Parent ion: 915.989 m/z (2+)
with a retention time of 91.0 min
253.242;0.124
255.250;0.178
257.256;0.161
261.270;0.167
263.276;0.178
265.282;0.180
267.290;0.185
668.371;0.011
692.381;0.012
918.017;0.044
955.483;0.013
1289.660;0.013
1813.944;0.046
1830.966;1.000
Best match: [TMTpro]-C[Carbamidomethyl]INALSEAC[Carbamidomethyl]GK[TMTpro]
Probability: 80%
Not ruled out: something unlisted - 20%
Assigned peaks: y3 = 668.37, b3 = 692.38, y6 = 955.48, p = 1830.97

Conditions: Taxon: Cricetulus griseus. Enzymatic digestion was performed using trypsin. Data were collected on timsTOF Pro.